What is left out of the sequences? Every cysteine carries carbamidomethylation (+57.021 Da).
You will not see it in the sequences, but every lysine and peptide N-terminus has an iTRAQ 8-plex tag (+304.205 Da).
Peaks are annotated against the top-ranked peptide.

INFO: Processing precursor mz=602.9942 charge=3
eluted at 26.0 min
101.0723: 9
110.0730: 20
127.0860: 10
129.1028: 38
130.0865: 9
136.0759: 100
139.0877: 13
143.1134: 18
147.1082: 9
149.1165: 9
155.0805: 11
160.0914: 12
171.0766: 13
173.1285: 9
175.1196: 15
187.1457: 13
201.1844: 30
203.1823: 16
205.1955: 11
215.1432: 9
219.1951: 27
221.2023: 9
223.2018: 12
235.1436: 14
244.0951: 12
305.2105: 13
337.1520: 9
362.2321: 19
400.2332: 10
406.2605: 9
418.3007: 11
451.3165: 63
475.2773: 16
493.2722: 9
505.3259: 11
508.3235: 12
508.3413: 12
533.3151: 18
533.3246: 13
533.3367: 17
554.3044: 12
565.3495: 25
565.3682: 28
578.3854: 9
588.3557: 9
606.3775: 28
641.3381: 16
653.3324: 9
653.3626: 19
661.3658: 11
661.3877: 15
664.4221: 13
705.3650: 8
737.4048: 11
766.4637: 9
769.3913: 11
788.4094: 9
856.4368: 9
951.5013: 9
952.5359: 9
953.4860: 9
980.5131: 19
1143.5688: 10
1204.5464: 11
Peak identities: y1 +K 451.3165, y2 +N 565.3682, y3 +V 664.4221, b1 +T 406.2605, b3 +SL 606.3775, b4 +M 737.4048, b6 +DQ 980.5131, b7 +Y 1143.5688, b2-H2O 475.2773, b3-H2O 588.3557, a3 578.3854, imm(Q) 101.0723, imm(Y) 136.0759, tag ion 305.2105
Shortlist:
1. TSLMDQYVNK (fairly high, 90%)
Modifications: only the fixed ones; Calculated mass: 1805.9807 Da; Precursor mass error: -11.0 ppm; Matched intensity: 33%; Bonds covered: 7 of 9; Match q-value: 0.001; Species: Felis catus; Precursor neutral mass: 1805.961 Da; Order not fixed by the main ion series: S2-L3, D5-Q6

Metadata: The sample is from Felis catus. Experimental condition: time: 7 days post-infection. The proteins had been digested by trypsin. Instrument used: TripleTOF 5600.